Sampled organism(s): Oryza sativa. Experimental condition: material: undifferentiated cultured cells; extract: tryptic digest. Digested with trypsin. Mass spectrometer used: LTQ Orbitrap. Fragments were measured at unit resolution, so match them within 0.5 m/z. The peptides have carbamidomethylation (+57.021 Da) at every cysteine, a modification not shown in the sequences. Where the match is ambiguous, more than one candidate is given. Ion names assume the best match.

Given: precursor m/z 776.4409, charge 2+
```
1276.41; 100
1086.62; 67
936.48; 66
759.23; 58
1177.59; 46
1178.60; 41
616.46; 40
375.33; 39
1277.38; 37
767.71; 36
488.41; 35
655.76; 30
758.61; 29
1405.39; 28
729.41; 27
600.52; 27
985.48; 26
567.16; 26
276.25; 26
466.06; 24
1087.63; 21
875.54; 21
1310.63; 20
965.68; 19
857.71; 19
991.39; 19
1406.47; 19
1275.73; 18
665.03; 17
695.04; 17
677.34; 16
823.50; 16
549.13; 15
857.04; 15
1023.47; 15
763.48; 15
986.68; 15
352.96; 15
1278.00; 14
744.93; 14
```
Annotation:
276.25: y2
375.33: y3
488.41: y4
616.46: y5
729.41: y6
857.71: y7
985.48: y8
1086.62: y9
600.52: y10^2+
352.96: b4
466.06: b5
567.16: b6
823.50: b8
936.48: b9
1177.59: b11
1276.41: b12
1310.63: y12-17
549.13: b6-18
677.34: b7-18
767.71: parent-18^2+
1087.63: y9 13C
1178.60: b11 13C
1277.38: b12 13C
Interpretation: (pyro)-QIGALTQQLQLVEK
Confidence: very strong
Close rivals: none
Modifications: cyclisation to pyroglutamate on the N-terminus | Monoisotopic mass: 1550.8668 Da | Error: +0.3 ppm | Explained intensity: 68% | Backbone bonds with an ion: 9 of 13 | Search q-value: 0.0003 | Residues the ladder does not order: Q1-A4, E13-K14